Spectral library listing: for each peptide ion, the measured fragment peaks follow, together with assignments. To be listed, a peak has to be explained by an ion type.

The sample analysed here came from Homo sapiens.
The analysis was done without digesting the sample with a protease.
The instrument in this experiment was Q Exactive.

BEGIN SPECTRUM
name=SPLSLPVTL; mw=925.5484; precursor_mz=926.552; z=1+
m/z	Intensität	Zuordnung
157.0968	0.014	a(2)
169.1338	0.027	internal PV-CO
183.1495	0.039	internal PL-CO
185.0917	0.018	b(2)
197.1284	0.101	internal PV
211.1446	0.041	internal PL
233.1491	0.087	y(2)
298.1759	0.232	b(3)
310.2121	0.017	internal LPV
367.1967	0.377	b(4)-H2O
385.2070	0.232	b(4)
397.2428	0.022	internal SLPV
411.2601	0.089	y(4)-H2O
429.2703	1.000	y(4)
470.2973	0.238	a(5)
480.2809	0.834	b(5)-H2O
498.2919	0.399	b(5)
542.3561	0.129	y(5)
577.3364	0.042	b(6)-H2O
595.3469	0.057	b(6)
666.4191	0.032	a(7)
676.4030	0.086	b(7)-H2O
694.4113	0.182	b(7)
777.4571	0.063	b(8)-H2O
795.4677	0.089	b(8)
908.5453	0.051	parent-H2O
END SPECTRUM
Confidence: very strong, 99%

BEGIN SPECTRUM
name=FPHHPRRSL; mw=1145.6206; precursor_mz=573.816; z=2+
m/z	Intensität	Zuordnung
364.1762	0.015	b(3)-H2O
611.3605	0.030	y(5)-NH3
628.3879	0.011	y(5)
748.4191	0.023	y(6)-NH3
765.4479	0.021	y(6)
772.3943	0.011	b(6)
885.4841	0.084	y(7)-NH3
902.5034	0.052	y(7)
928.5007	0.013	b(7)
982.5182	0.019	y(8)-NH3
999.5542	0.025	y(8)
1015.5248	0.020	b(8)
1146.6234	1.000	parent
END SPECTRUM
Confidence: very strong, 99%

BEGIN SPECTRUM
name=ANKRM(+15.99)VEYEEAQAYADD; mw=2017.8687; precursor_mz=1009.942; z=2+
m/z	Intensität	Zuordnung
136.0758	0.045	imm Y
200.1037	0.046	internal AQ
207.1127	0.060	internal AY-CO
235.1071	0.114	internal AY
249.0718	0.084	y(2)
306.1451	0.055	internal AYA
320.1089	0.077	y(3)
350.1342	0.044	internal YAD
421.1693	0.042	internal AYAD
483.1722	0.076	y(4)
554.2091	0.059	y(5)
633.7932	0.056	b(10)++
716.3889	0.057	b(6)
724.8323	0.060	b(12)-NH3++
759.8555	0.040	b(13)-H2O++
760.3485	0.109	b(13)-NH3++
781.4290	0.037	b(7)-CH4SO
845.4250	0.158	b(7)
850.3950	0.120	b(14)++
885.9071	0.096	b(15)++
934.4312	0.098	b(16)-H2O++
977.9429	0.130	parent-CH4SO++
1137.5300	0.065	b(9)
1202.5808	0.063	b(10)-CH4SO
1266.5847	0.109	b(10)
1337.6130	0.470	b(11)
1465.6791	0.633	b(12)
1472.7186	0.243	b(13)-CH4SO
1536.7050	1.000	b(13)
1885.8414	0.148	b(16)
2018.8821	0.873	parent
END SPECTRUM
Confidence: very strong, 99%

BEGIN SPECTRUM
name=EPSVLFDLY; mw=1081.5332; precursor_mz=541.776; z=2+
m/z	Intensität	Zuordnung
136.0757	0.662	imm Y
159.1128	0.144	internal SV-CO
182.0811	1.000	y(1)
187.1078	0.039	internal SV
201.1235	0.093	internal DL-CO
209.0920	0.081	b(2)-H2O
229.1187	0.058	internal DL
233.1653	0.051	internal LF-CO
261.1595	0.047	internal LF
263.1028	0.100	internal FD
266.1495	0.086	internal PSV-H2O
284.1593	0.114	internal PSV
295.1674	0.109	y(2)
296.1235	0.089	b(3)-H2O
300.1924	0.043	internal SVL
376.1866	0.174	internal LFD
395.1926	0.698	b(4)-H2O
397.2421	0.088	internal PSVL
413.2032	0.095	b(4)
498.2922	0.059	a(5)
508.2768	0.398	b(5)-H2O
526.2885	0.198	b(5)
655.3446	0.071	b(6)-H2O
659.3376	0.083	internal PSVLFD
673.3579	0.041	b(6)
770.3749	0.040	b(7)-H2O
788.3838	0.227	b(7)
END SPECTRUM
Confidence: very strong, 99%

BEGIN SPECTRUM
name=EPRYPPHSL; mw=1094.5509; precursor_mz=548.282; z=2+
m/z	Intensität	Zuordnung
132.1015	0.035	y(1)
207.1223	0.021	internal PH-CO
219.1334	0.184	y(2)
225.0968	0.018	internal HS
235.1185	0.045	internal PH
254.1600	0.038	internal PR
338.1819	0.050	y(3)-H2O
365.1900	0.026	b(3)-H2O
435.2342	0.046	y(7)++
453.2435	0.078	y(4)
518.2704	0.040	a(4)
528.2565	0.386	b(4)-H2O
532.2850	0.049	y(5)-H2O
546.2665	0.278	b(4)
550.2976	0.203	y(5)
611.3284	0.036	internal PRYPP
615.3239	0.179	a(5)
625.3088	0.406	b(5)-H2O
643.3177	0.881	b(5)
695.3430	0.019	y(6)-H2O
713.3607	0.052	y(6)
722.3601	0.097	b(6)-H2O
740.3738	0.344	b(6)
748.3865	0.509	internal PRYPPH
849.4349	0.809	a(7)
859.4175	0.446	b(7)-H2O
860.4083	0.016	b(7)-NH3
877.4307	0.971	b(7)
936.4646	0.098	a(8)
946.4507	0.492	b(8)-H2O
948.5035	1.000	y(8)-H2O
964.4607	0.673	b(8)
END SPECTRUM
Confidence: very strong, 99%